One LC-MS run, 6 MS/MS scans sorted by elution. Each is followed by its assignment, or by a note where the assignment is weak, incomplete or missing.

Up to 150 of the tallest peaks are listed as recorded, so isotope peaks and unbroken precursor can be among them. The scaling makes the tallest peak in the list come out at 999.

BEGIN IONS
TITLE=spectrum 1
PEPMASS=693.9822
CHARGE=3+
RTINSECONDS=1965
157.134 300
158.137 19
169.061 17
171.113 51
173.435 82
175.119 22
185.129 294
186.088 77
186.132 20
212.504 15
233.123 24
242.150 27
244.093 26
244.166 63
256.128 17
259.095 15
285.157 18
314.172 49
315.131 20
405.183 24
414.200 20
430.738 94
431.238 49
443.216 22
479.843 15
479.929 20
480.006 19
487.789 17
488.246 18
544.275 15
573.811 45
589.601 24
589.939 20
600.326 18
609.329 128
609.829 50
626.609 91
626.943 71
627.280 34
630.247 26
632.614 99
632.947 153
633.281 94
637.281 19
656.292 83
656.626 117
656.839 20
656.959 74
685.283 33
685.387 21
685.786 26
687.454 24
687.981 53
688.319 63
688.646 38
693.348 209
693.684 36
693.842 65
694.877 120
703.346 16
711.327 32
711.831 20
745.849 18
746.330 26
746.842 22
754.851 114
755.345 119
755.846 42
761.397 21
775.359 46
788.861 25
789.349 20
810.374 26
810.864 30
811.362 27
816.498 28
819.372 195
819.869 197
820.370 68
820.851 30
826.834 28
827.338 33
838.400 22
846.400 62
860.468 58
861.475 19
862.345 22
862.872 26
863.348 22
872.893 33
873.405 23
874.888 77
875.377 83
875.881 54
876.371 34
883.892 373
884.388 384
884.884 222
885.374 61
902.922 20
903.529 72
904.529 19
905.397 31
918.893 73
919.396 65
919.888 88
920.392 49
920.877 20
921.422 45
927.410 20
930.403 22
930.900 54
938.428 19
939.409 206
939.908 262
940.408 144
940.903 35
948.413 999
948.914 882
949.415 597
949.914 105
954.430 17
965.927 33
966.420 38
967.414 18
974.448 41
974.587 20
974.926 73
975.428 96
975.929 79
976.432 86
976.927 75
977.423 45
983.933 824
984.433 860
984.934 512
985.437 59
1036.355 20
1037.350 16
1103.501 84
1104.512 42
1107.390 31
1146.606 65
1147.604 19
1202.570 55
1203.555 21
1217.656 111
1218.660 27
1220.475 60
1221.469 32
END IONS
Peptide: LAEEESC[+58.0055]REDVTRVC[+58.0055]PK (confidence 90%)
Protein: Golgi apparatus protein 1 (Glg1, Q61543)
Taxon: Mus musculus
Peak labels:
157.13	a2
158.14	a2+i
185.13	b2
186.13	b2+i
244.17	y2
259.10	int EE
314.17	b3
405.18	y3
430.74	y7^2
431.24	y7^2+i
443.22	b4
488.25	y8^2
589.60	y14^3
589.94	y14^3+i
632.61	y15^3
632.95	y15^3+i
633.28	y15^3+2i
656.29	y16^3
656.63	y16^3+i
656.96	y16^3+2i
687.98	prec-H2O^3
688.32	prec-H2O^3+i
688.65	prec-H2O^3+2i
711.33	y11^2
711.83	y11^2+i
745.85	y12-H2O^2
746.33	y12-NH3^2
746.84	y12-NH3^2+i
754.85	y12^2
755.35	y12^2+i
755.85	y12^2+2i
761.40	y6
788.86	b13^2
789.35	b13^2+i
810.37	y13-H2O^2
810.86	y13-NH3^2
811.36	y13-NH3^2+i
819.37	y13^2
819.87	y13^2+i
820.37	y13^2+2i
860.47	y7
861.48	y7+i
874.89	y14-H2O^2
875.38	y14-NH3^2
875.88	y14-NH3^2+i
876.37	y14-NH3^2+2i
883.89	y14^2
884.39	y14^2+i
884.88	y14^2+2i
885.37	y14^2+3i
918.89	b15^2
919.40	b15^2+i
919.89	b15^2+2i
920.39	b15^2+3i
939.41	y15-H2O^2
939.91	y15-NH3^2
940.41	y15-NH3^2+i
940.90	y15-NH3^2+2i
948.41	y15^2
948.91	y15^2+i
949.42	y15^2+2i
949.91	y15^2+3i
974.93	y16-H2O^2
975.43	y16-NH3^2
975.93	y16-NH3^2+i
976.43	y16-NH3^2+2i
976.93	y16-NH3^2+3i
983.93	y16^2
984.43	y16^2+i
984.93	y16^2+2i
985.44	y16^2+3i
1220.48	b10
1221.47	b10+i

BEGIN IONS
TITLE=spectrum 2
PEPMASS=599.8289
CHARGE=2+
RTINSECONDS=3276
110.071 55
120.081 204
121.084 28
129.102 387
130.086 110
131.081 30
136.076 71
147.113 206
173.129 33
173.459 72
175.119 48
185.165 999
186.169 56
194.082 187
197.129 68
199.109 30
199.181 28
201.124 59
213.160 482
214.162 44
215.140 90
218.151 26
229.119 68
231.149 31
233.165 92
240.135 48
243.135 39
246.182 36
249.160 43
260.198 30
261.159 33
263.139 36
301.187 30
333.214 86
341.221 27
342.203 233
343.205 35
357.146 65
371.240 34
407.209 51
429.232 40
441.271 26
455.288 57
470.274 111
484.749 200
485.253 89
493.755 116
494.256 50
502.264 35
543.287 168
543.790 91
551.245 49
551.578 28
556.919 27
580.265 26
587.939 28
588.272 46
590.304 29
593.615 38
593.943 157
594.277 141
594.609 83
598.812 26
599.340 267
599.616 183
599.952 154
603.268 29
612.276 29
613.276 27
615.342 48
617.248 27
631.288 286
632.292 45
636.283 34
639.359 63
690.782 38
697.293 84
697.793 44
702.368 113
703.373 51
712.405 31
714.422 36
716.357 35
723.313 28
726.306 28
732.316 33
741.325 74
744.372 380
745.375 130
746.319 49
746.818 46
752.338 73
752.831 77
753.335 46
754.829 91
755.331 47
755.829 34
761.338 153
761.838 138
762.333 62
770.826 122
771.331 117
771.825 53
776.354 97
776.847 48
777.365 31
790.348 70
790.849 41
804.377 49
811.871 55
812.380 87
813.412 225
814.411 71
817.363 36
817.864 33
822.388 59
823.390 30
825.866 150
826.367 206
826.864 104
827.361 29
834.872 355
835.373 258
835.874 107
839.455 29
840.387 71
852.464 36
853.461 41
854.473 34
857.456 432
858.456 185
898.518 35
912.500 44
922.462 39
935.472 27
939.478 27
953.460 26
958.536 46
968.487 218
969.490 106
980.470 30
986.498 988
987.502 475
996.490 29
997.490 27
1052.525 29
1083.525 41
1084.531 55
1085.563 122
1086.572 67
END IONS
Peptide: LVELLC[+58.0055]HSVK (confidence 90%)
Protein: Podocalyxin (Podxl, Q9R0M4)
Taxon: Mus musculus
Peak labels:
110.07	imm. H
129.10	y1-H2O
130.09	y1-NH3
147.11	y1
185.17	a2
186.17	a2+i
201.12	int VE-CO
213.16	b2
214.16	b2+i
215.14	int EL-CO
229.12	int VE
243.14	int EL
246.18	y2
333.21	y3
342.20	b3
343.21	b3+i
429.23	y7^2
455.29	b4
470.27	y4
484.75	y8-H2O^2
485.25	y8-H2O^2+i
493.76	y8^2
494.26	y8^2+i
543.29	y9^2
543.79	y9^2+i
631.29	y5
632.29	y5+i
744.37	y6
745.38	y6+i
857.46	y7
858.46	y7+i
935.47	b8-H2O
968.49	y8-H2O
969.49	y8-H2O+i
986.50	y8
987.50	y8+i
1085.56	y9
1086.57	y9+i

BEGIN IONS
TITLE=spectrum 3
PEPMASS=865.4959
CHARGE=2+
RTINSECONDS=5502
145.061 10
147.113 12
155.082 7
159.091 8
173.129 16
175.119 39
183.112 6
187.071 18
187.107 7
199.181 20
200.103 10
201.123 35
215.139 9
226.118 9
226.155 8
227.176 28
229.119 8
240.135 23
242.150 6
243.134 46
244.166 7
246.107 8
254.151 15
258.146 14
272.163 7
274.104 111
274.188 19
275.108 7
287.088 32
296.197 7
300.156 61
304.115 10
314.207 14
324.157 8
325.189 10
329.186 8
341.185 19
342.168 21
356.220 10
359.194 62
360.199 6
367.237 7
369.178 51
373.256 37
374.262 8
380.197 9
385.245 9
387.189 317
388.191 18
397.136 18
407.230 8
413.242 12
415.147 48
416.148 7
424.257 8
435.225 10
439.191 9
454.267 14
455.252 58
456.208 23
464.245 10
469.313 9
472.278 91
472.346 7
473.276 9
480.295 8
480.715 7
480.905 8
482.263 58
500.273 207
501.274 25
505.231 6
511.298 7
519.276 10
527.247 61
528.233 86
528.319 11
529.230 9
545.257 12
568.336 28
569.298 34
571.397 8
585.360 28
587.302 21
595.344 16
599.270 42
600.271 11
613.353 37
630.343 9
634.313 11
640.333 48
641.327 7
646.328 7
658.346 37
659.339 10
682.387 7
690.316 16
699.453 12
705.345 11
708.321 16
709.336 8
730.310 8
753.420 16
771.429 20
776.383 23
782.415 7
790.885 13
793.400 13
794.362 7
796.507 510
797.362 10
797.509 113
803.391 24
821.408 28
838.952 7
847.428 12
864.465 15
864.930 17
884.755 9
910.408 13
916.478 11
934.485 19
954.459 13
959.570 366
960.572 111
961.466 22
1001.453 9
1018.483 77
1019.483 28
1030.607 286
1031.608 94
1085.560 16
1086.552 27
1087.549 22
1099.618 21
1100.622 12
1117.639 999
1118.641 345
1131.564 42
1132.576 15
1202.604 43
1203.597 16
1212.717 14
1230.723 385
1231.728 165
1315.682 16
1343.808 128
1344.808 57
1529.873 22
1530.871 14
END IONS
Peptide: ISGELISAYPQVVVVR (confidence 99%)
Mods: none
Intensity explained: 77%
Protein: Beta-citrylglutamate synthase B (Rimklb, Q80WS1)
Taxon: Mus musculus
Residues the ladder does not order: I1-S2
Peak labels:
145.06	int SG
173.13	a2
175.12	y1
183.11	b2-H2O
187.07	int GE
199.18	int LI-CO
201.12	b2
215.14	int EL-CO
226.12	int PQ
227.18	int LI
240.14	b3-H2O
243.13	int EL
254.15	int ISA-H2O
258.15	b3
272.16	int ISA
274.10	int SGE
274.19	y2
275.11	int SGE+i
296.20	int LIS-H2O
300.16	int GEL
314.21	int LIS
325.19	int PQV
356.22	int ELI
359.19	a4
360.20	a4+i
369.18	b4-H2O
373.26	y3
374.26	y3+i
385.25	int LISA
387.19	b4
388.19	b4+i
413.24	int GELI
424.26	int PQVV
435.23	int ISAY
472.28	a5
473.28	a5+i
482.26	b5-H2O
500.27	b5
501.27	b5+i
571.40	y5
585.36	a6
595.34	b6-H2O
613.35	b6
699.45	y6
753.42	b8-H2O
771.43	b8
796.51	y7
797.51	y7+i
916.48	b9-H2O
934.49	b9
959.57	y8
960.57	y8+i
1030.61	y9
1031.61	y9+i
1117.64	y10
1118.64	y10+i
1212.72	y11-H2O
1230.72	y11
1231.73	y11+i
1343.81	y12
1344.81	y12+i
1529.87	y14
1530.87	y14+i

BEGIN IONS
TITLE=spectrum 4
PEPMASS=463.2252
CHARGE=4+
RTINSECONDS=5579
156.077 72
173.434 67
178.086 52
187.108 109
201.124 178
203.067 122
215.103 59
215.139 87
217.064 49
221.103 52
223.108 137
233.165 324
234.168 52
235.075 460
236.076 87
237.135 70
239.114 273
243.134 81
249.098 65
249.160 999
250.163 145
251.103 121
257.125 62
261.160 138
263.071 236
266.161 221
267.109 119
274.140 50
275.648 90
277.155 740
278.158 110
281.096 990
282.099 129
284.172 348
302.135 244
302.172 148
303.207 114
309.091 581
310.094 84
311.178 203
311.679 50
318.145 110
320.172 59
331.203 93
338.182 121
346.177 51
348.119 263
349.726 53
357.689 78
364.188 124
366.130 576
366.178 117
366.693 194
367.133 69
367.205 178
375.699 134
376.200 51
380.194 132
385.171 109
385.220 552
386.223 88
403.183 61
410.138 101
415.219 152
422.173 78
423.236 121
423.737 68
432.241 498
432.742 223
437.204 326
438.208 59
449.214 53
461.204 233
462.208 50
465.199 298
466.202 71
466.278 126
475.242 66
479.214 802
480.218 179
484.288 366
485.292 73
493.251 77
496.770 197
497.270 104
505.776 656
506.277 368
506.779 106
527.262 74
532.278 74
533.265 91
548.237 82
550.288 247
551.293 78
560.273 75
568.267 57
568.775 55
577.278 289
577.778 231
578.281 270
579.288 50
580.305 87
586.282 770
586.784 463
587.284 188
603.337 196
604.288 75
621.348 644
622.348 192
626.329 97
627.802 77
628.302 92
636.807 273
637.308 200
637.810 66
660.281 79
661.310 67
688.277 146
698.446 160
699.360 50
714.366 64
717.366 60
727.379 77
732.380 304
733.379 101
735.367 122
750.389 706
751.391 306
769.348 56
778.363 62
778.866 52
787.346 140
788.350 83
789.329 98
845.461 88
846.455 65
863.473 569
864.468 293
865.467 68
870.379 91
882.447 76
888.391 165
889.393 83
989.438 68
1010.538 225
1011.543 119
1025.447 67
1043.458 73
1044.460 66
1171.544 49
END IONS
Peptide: IYSDVTC[+58.0055]FLEHVTHK (confidence 90%)
Protein: Alpha-mannosidase 2 (Man2a1, P27046)
Taxon: Mus musculus
Peak labels:
187.11	int DV-CO
201.12	int VT
203.07	int SD
215.10	int DV
215.14	int LE-CO
221.10	int TH-H2O
223.11	int YS-CO
233.17	int FL-CO
234.17	int FL-CO+i
235.08	int TC[+58.0055]-CO
236.08	int TC[+58.0055]-CO+i
237.14	int HV
239.11	int TH
243.13	int LE
249.10	int EH-H2O
249.16	a2
250.16	a2+i
251.10	int YS
261.16	int FL
263.07	int TC[+58.0055]
266.16	y2-H2O
267.11	int EH
277.16	b2
278.16	b2+i
281.10	int C[+58.0055]F-CO
282.10	int C[+58.0055]F-CO+i
284.17	y2
302.14	int SDV
302.17	y5-H2O^2
309.09	int C[+58.0055]F
310.09	int C[+58.0055]F+i
311.18	y5^2
311.68	y5^2+i
320.17	int HVT-H2O
338.18	int HVT
346.18	b3-H2O
348.12	int YSD-H2O
364.19	b3
366.13	int YSD
366.18	int EHV
366.69	y6-H2O^2
367.13	int YSD+i
367.21	y3-H2O
375.70	y6^2
376.20	y6^2+i
380.19	int LEH
385.22	y3
386.22	y3+i
403.18	int SDVT
410.14	int TC[+58.0055]F
422.17	int C[+58.0055]FL
423.24	y7-H2O^2
423.74	y7-H2O^2+i
432.24	y7^2
432.74	y7^2+i
461.20	b4-H2O
462.21	b4-H2O+i
465.20	int YSDV
466.20	int YSDV+i
466.28	y4-H2O
475.24	int HVTH
479.21	b4
480.22	b4+i
484.29	y4
485.29	y4+i
496.77	y8-H2O^2
497.27	y8-H2O^2+i
505.78	y8^2
506.28	y8^2+i
506.78	y8^2+2i
527.26	int FLEH
560.27	b5-H2O
577.28	y9-H2O^2
577.78	y9-H2O^2+i
578.28	y9-H2O^2+2i
586.28	y9^2
586.78	y9^2+i
587.28	y9^2+2i
603.34	y5-H2O
621.35	y5
622.35	y5+i
627.80	y10-H2O^2
628.30	y10-H2O^2+i
636.81	y10^2
637.31	y10^2+i
637.81	y10^2+2i
732.38	y6-H2O
733.38	y6-H2O+i
750.39	y6
751.39	y6+i
778.36	y13-H2O^2
778.87	y13-H2O^2+i
845.46	y7-H2O
846.46	y7-H2O+i
863.47	y7
864.47	y7+i
865.47	y7+2i
1010.54	y8
1011.54	y8+i

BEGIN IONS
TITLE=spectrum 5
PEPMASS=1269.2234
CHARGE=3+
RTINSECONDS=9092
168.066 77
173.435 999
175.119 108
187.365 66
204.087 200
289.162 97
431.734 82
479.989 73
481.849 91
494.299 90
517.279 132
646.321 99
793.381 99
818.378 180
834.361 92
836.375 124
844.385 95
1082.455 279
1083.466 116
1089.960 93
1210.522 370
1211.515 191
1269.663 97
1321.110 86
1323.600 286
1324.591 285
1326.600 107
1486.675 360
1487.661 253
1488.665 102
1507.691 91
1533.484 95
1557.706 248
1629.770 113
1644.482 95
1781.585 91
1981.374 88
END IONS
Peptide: SPLTIC[+58.0055]YPEYTGSNTYEEAAAYIQC[+58.0055]QFEDLNR (confidence 90%)
Protein: Guanine nucleotide-binding protein G(i) subunit alpha-3 (Gnai3, Q9DC51)
Taxon: Mus musculus
Peak labels:
175.12	y1
289.16	y2
494.30	b5-H2O
517.28	y4
646.32	y5
793.38	y6
818.38	b7-H2O
836.38	b7
1082.46	y8
1083.47	y8+i
1210.52	y9
1211.52	y9+i
1323.60	y10
1324.59	y10+i
1326.60	b11
1486.68	y11
1487.66	y11+i
1488.67	y11+2i
1557.71	y12

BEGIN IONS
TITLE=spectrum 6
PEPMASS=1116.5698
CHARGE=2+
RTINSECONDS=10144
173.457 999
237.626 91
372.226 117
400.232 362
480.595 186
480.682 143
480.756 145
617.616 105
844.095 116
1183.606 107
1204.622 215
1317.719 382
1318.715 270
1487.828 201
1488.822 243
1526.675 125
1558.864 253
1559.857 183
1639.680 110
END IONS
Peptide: AC[+58.0055]NLDVAGIIADYAASLLPAGR (confidence 60%); alternatively other (confidence 40%)
Peak labels:
400.23	y4
1317.72	y13
1318.72	y13+i
1487.83	y15
1488.82	y15+i
1558.86	y16
1559.86	y16+i

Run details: The biological source of the sample is Mus musculus. Recorded for this sample: material: placental extracellular vesicles; time: embryonic day 10.5; extract: size exclusion chromatography EVs, gel band. Proteolytic enzyme: trypsin. Source instrument: Orbitrap Fusion.